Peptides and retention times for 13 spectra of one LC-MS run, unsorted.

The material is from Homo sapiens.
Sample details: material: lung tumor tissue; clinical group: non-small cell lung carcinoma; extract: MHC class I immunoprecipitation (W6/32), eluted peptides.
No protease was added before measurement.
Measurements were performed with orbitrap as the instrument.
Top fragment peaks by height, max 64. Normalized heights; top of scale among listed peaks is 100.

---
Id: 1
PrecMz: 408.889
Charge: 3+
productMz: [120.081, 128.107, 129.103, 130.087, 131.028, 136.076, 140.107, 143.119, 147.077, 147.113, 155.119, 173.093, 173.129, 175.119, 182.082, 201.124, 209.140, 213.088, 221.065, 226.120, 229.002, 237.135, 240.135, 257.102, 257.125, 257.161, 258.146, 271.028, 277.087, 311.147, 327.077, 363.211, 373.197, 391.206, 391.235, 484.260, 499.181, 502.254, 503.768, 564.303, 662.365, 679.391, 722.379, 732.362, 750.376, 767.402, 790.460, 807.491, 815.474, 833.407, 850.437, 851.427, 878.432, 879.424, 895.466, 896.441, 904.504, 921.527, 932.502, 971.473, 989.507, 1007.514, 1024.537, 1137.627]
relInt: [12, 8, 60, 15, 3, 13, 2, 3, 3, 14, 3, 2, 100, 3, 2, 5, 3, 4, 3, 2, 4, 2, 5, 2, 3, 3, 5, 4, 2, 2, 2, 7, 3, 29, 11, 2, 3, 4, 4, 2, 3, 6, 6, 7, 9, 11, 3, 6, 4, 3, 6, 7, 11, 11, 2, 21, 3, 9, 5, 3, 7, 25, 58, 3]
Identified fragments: 173.129 a(2) | 129.103 y(1)-H2O | 1024.537 y(8) | 1007.514 y(8)-NH3 | 130.087 y(1)-NH3 | 147.113 y(1) | 120.081 F immonium | 921.527 y(7) | 679.391 y(5) | 807.491 y(6) | 258.146 y(2)-NH3 | 201.124 b(2) | 502.254 int CNKR | 503.768 y(8)-H2O^2 | 1137.627 y(9) | 790.460 y(6)-NH3 | 662.365 y(5)-NH3 | 904.504 y(7)-NH3 | 257.161 y(2)-H2O
First choice: SICNKRFTQK
Confidence: 99%
Retention time: 26.4 min

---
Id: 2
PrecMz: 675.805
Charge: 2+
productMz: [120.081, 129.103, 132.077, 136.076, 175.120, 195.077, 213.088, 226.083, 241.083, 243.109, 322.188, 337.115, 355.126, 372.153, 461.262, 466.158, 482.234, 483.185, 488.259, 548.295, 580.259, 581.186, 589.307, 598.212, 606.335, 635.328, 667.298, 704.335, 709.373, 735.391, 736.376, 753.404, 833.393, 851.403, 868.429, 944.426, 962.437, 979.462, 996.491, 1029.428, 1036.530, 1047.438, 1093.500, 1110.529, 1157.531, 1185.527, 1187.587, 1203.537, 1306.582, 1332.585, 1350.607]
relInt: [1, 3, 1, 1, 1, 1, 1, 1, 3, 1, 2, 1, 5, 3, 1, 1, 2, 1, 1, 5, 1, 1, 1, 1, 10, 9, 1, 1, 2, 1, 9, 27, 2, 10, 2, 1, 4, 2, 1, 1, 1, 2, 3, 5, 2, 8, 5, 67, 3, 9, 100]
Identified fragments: 1350.607 prec | 753.404 y(6) | 851.403 y(7)-NH3 | 736.376 y(6)-NH3 | 635.328 y(5)-NH3 | 1185.527 b(10) | 355.126 b(3) | 548.295 y(4)-NH3 | 1110.529 y(9) | 241.083 b(2) | 372.153 int ENQ | 1093.500 y(9)-NH3 | 868.429 y(7) | 322.188 y(2) | 979.462 y(8)-NH3 | 1157.531 a(10) | 213.088 a(2) | 461.262 y(3)-NH3 | 466.158 b(4)-NH3 | 1029.428 b(9) | 120.081 F immonium | 483.185 b(4) | 667.298 prec-NH3^2 | 735.391 y(6)-H2O | 581.186 b(5)-NH3 | 337.115 b(3)-H2O | 598.212 b(5) | 996.491 y(8)
First choice: [-17.0265]-QENQDTSSRRF
Confidence: 99%
Retention time: 31.9 min

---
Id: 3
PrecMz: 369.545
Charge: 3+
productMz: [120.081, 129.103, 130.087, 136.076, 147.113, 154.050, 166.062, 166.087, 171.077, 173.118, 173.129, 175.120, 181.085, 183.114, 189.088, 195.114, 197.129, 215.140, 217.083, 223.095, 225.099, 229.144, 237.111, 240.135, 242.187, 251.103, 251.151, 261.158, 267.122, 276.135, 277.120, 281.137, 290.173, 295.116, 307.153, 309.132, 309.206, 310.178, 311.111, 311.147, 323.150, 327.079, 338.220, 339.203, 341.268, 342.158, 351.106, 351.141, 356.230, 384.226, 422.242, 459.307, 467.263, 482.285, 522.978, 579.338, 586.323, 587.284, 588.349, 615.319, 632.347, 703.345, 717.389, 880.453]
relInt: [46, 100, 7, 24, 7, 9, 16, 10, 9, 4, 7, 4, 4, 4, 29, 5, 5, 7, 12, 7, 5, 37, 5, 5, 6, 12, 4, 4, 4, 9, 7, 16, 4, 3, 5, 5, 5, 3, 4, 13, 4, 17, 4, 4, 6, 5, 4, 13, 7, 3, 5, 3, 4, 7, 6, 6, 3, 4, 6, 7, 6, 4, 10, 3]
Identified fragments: 120.081 F immonium | 189.088 a(2) | 217.083 b(2) | 166.087 y(1) | 276.135 y(2)-H2O | 277.120 y(2)-NH3 | 632.347 y(5)-NH3 | 422.242 y(3) | 261.158 y(4)^2 | 586.323 b(5)
First choice: SEIKQVKQF
Confidence: 98%
Retention time: 43.9 min

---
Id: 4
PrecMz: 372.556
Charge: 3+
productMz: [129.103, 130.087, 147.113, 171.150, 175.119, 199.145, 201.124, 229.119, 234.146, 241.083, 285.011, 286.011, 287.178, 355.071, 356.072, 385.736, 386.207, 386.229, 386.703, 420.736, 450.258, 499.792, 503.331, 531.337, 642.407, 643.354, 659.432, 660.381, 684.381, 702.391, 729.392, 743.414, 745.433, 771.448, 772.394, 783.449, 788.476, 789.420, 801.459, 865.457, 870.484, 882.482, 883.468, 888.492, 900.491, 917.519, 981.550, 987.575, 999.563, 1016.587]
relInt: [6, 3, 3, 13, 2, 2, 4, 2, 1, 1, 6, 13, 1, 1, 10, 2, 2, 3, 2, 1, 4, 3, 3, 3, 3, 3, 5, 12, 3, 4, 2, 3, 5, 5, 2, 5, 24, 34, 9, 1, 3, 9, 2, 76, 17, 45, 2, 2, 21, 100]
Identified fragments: 1016.587 y(8) | 917.519 y(7) | 788.476 y(6) | 999.563 y(8)-NH3 | 900.491 y(7)-NH3 | 171.150 a(2) | 129.103 y(1)-H2O | 771.448 y(6)-NH3 | 659.432 y(5) | 450.258 y(7)-H2O^2 | 201.124 int VE-CO | 499.792 y(8)-H2O^2 | 386.229 y(6)-NH3^2 | 642.407 y(5)-NH3 | 147.113 y(1) | 503.331 y(4) | 130.087 y(1)-NH3 | 229.119 int VE | 199.145 b(2) | 385.736 y(6)-H2O^2 | 234.146 y(2)
First choice: VVEERIRSK
Confidence: 99%
Retention time: 16.9 min

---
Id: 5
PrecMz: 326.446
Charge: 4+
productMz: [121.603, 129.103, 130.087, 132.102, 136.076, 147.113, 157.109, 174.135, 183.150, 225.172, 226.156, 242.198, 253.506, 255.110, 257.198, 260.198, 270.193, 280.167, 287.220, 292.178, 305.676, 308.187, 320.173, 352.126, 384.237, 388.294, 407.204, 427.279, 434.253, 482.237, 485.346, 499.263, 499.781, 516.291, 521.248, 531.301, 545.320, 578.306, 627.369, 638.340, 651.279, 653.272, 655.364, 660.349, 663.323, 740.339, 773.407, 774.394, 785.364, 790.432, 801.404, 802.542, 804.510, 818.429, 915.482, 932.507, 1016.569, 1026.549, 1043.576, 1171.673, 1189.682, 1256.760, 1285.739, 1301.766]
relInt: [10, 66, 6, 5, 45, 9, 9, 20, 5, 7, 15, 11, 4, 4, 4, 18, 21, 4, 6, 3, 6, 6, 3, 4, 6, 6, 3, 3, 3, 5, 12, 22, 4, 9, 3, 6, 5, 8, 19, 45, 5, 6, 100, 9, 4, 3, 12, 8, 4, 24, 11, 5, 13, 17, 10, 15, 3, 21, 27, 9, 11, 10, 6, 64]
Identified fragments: 655.364 b(5) | 136.076 Y immonium | 638.340 b(5)-NH3 | 1043.576 b(8) | 790.432 a(6) | 499.263 b(4) | 270.193 b(2) | 1026.549 b(8)-NH3 | 627.369 a(5) | 260.198 y(2) | 818.429 b(6) | 226.156 int PK | 804.510 y(6) | 485.346 y(4) | 801.404 b(6)-NH3 | 242.198 a(2) | 915.482 b(7) | 1171.673 b(9) | 384.237 b(3) | 388.294 y(3) | 482.237 b(4)-NH3 | 545.320 int RYPK | 132.102 y(1) | 257.198 int KK | 292.178 int RY-CO | 320.173 int RY
First choice: RLNDRYPKKL
Confidence: 99%
Retention time: 33.3 min

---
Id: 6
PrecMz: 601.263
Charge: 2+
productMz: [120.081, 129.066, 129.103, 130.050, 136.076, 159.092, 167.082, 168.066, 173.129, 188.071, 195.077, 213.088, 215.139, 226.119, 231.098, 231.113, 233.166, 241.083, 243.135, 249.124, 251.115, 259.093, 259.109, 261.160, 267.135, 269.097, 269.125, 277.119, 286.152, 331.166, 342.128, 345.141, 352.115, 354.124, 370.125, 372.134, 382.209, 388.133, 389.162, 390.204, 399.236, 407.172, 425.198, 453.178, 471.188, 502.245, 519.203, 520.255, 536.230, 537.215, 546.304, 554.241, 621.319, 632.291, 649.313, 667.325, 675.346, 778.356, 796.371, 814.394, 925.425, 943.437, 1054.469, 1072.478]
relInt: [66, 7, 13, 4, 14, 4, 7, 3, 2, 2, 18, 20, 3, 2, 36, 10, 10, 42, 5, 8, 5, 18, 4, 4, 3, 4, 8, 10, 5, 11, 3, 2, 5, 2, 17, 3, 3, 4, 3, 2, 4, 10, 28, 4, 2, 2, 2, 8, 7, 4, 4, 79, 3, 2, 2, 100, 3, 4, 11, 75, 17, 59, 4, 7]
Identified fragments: 667.325 y(5) | 554.241 y(4) | 814.394 y(6) | 120.081 F immonium | 943.437 y(7) | 241.083 b(2)-H2O | 231.098 a(2) | 425.198 y(3) | 259.093 b(2) | 925.425 y(7)-H2O | 370.125 b(3)-H2O | 277.119 int EF | 233.166 int FI-CO | 249.124 int EF-CO | 536.230 y(4)-H2O | 1072.478 y(8) | 243.135 int IE | 286.152 int ER | 388.133 b(3) | 537.215 y(4)-NH3 | 269.097 y(2) | 546.304 int FIER | 261.160 int FI | 1054.469 y(8)-H2O | 399.236 int IER | 259.109 int EF-H2O | 215.139 int IE-CO | 389.162 int ERC | 649.313 y(5)-H2O | 390.204 int EFI | 502.245 int IERC
First choice: EEEFIERCF
Confidence: 99%
Retention time: 105.4 min

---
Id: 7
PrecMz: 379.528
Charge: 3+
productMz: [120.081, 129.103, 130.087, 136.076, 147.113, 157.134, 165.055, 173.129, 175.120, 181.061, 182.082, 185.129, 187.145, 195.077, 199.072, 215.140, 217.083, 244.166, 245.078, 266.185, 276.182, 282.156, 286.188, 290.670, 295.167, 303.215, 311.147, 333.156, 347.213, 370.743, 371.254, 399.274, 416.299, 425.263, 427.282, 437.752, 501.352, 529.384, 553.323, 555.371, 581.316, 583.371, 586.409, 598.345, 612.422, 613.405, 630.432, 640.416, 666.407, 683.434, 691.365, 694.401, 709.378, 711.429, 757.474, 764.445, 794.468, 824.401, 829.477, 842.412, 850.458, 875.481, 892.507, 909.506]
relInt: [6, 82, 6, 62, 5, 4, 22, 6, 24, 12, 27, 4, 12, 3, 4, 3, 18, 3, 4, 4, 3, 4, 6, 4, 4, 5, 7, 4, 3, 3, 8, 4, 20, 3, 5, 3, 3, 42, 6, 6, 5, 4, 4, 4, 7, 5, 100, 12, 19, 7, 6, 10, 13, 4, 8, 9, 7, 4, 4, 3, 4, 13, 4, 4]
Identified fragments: 136.076 Y immonium | 182.082 y(1) | 217.083 a(2) | 875.481 y(7)-NH3 | 764.445 y(6) | 824.401 b(7)-H2O | 245.078 b(2) | 892.507 y(7) | 295.167 y(2) | 842.412 b(7)
First choice: DEQNRKALY
Confidence: 99%
Retention time: 31.3 min

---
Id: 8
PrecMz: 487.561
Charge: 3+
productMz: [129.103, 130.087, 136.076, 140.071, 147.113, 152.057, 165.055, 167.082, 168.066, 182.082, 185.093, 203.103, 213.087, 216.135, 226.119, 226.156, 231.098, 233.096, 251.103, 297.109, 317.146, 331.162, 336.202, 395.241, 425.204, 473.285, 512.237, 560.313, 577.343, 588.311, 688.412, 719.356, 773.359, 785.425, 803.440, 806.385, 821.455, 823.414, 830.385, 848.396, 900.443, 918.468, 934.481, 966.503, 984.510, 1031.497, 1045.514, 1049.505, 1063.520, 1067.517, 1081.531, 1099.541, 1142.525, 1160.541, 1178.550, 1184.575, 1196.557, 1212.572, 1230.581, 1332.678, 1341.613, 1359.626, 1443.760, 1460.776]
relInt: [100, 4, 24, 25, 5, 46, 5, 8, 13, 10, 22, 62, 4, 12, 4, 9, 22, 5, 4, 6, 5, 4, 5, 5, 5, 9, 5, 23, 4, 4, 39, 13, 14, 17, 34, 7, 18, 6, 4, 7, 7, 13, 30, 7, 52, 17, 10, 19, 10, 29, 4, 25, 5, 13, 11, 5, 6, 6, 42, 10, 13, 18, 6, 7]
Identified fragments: 203.103 a(2) | 984.510 y(8) | 1230.581 y(10) | 1099.541 y(9) | 136.076 Y immonium | 231.098 b(2) | 1359.626 y(11) | 1341.613 y(11)-H2O | 182.082 y(1) | 473.285 int SRTK | 966.503 y(8)-H2O | 297.109 y(2) | 1212.572 y(10)-H2O | 425.204 y(3) | 512.237 y(4) | 213.087 b(2)-H2O | 1081.531 y(9)-H2O | 331.162 int SKD
First choice: TEMDSRTKSKDY
Confidence: 99%
Retention time: 18.5 min

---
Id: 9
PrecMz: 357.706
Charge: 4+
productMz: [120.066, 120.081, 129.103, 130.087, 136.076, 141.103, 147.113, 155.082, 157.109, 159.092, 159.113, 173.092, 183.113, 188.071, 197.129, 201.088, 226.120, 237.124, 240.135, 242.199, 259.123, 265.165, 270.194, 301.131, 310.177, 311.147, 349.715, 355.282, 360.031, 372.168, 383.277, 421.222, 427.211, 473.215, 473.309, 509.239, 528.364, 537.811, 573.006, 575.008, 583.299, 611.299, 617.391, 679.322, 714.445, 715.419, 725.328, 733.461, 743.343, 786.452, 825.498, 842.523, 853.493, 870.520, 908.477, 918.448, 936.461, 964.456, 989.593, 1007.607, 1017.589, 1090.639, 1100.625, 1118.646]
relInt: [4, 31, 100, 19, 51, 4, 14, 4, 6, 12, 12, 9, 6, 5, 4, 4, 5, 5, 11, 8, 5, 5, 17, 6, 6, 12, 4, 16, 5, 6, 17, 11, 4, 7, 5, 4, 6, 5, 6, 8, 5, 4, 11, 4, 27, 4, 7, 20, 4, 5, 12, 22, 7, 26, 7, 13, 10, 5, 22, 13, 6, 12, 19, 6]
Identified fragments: 129.103 y(1)-H2O | 136.076 Y immonium | 120.081 F immonium | 870.520 b(7) | 842.523 a(7) | 989.593 a(8) | 733.461 b(6) | 1100.625 b(9)-H2O | 130.087 y(1)-NH3 | 383.277 b(3) | 270.194 b(2) | 355.282 a(3) | 147.113 y(1) | 1090.639 a(9) | 242.199 a(2) | 853.493 b(7)-NH3 | 908.477 y(7) | 1118.646 b(9) | 1017.589 b(8) | 310.177 y(2)
First choice: RLLHGRHFTYK
Confidence: 99%
Retention time: 33.2 min

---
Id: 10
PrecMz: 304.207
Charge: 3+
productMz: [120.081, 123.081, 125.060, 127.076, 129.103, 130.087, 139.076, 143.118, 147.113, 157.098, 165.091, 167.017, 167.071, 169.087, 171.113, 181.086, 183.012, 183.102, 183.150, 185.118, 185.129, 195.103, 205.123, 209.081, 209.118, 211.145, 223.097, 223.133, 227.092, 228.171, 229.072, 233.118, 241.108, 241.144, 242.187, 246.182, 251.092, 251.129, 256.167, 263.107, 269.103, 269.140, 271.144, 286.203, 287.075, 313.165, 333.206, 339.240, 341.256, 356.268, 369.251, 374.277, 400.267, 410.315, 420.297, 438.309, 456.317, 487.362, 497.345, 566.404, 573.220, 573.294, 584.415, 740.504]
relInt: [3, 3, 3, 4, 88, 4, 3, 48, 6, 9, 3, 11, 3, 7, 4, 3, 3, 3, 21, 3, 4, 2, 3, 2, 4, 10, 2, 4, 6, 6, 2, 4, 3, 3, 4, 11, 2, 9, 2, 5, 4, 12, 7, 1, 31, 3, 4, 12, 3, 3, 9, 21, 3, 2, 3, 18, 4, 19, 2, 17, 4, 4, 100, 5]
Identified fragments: 584.415 y(5) | 129.103 y(1)-H2O | 143.118 a(2) | 374.277 y(3) | 487.362 y(4) | 438.309 int VPIK | 339.240 int PIK | 246.182 y(2) | 147.113 y(1) | 228.171 y(2)-H2O | 740.504 y(7) | 171.113 b(2) | 130.087 y(1)-NH3 | 341.256 int IKV | 356.268 y(3)-H2O | 256.167 int VGV
First choice: AVGVPIKVK
Confidence: 99%
Retention time: 50.2 min

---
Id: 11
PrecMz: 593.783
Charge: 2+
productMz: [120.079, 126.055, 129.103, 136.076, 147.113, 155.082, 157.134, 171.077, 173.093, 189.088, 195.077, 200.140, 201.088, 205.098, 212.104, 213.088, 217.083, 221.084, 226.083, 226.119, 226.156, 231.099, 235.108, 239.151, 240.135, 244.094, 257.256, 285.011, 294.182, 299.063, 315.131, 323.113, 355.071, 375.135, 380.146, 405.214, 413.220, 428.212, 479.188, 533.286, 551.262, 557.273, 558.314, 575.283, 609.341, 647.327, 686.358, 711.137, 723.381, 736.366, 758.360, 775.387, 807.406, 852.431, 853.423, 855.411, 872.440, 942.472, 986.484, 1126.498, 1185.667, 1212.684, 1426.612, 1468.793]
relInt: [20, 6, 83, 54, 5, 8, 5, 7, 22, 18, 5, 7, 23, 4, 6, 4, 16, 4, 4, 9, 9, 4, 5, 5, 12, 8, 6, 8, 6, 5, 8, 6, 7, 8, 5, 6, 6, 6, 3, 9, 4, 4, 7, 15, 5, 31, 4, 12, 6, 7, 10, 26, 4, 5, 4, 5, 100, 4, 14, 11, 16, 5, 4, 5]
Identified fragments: 872.440 y(7) | 647.327 y(5) | 775.387 y(6) | 201.088 b(2) | 173.093 a(2) | 986.484 y(8) | 758.360 y(6)-NH3 | 533.286 y(4) | 315.131 b(3) | 428.212 y(7)-NH3^2 | 855.411 y(7)-NH3 | 205.098 y(1)
First choice: AENPQNTRAW
Confidence: 99%
Retention time: 44.7 min

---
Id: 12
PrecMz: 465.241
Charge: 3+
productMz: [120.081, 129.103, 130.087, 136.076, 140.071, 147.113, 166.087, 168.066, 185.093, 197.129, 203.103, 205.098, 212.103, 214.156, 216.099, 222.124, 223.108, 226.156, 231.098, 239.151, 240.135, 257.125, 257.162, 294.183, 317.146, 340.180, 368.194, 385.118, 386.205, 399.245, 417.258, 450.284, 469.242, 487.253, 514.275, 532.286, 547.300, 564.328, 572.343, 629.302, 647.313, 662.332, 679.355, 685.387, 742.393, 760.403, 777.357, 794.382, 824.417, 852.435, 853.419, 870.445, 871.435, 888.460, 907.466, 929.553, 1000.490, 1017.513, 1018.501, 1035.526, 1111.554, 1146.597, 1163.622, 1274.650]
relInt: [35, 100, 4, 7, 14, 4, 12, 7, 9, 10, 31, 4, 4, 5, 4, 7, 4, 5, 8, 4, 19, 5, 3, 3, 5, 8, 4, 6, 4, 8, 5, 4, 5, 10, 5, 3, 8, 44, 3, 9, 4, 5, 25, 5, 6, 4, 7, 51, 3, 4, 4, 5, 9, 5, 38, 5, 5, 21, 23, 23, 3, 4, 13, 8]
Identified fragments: 794.382 y(6) | 564.328 y(4) | 907.466 y(7) | 120.081 F immonium | 203.103 a(2) | 679.355 y(5) | 1018.501 y(8)-NH3 | 1035.526 y(8) | 1017.513 y(8)-H2O | 1163.622 y(9) | 166.087 y(1) | 487.253 b(4) | 340.180 y(5)^2 | 547.300 y(4)-NH3 | 231.098 b(2) | 1274.650 y(10)-H2O | 399.245 int NRK | 777.357 y(6)-NH3 | 514.275 int DNRK | 662.332 y(5)-NH3 | 469.242 b(4)-H2O | 450.284 y(3) | 368.194 int EKQ-H2O | 386.205 int EKQ | 1146.597 y(9)-NH3 | 257.162 int KQ | 294.183 y(2)
First choice: TEKQIDDNRKF
Confidence: 99%
Retention time: 29.2 min

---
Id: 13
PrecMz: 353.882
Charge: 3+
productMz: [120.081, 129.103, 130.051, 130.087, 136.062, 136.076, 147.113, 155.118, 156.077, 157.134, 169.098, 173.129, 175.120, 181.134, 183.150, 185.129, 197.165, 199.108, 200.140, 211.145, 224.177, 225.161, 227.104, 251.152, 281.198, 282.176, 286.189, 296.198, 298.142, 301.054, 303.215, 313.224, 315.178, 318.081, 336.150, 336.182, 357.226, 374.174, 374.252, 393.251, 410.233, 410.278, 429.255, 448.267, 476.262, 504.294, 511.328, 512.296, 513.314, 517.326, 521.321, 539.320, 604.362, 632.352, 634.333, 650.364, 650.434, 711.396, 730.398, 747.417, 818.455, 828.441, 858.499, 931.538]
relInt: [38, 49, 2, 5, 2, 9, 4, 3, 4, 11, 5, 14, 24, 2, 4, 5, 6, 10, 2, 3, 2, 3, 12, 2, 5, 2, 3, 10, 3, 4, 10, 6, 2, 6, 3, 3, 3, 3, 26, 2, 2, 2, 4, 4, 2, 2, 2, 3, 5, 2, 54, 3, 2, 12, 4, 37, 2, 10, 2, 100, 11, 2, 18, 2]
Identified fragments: 747.417 y(6) | 521.321 y(4) | 120.081 F immonium | 650.364 y(5) | 374.252 y(3) | 175.120 y(1) | 227.104 int PE | 632.352 y(5)-H2O | 818.455 y(7) | 157.134 int LA-CO | 303.215 y(2) | 296.198 b(3)-NH3 | 199.108 int PE-CO | 313.224 b(3) | 169.098 int AP | 185.129 int LA | 539.320 b(5) | 374.174 int PEF | 225.161 b(2)-NH3 | 286.189 y(2)-NH3 | 357.226 y(3)-NH3 | 298.142 int APE | 931.538 y(8) | 410.278 b(4) | 504.294 y(4)-NH3 | 224.177 b(2)-H2O | 200.140 int AK | 393.251 b(4)-NH3 | 511.328 a(5)
First choice: KLAPEFAKR
Confidence: 99%
Retention time: 34.2 min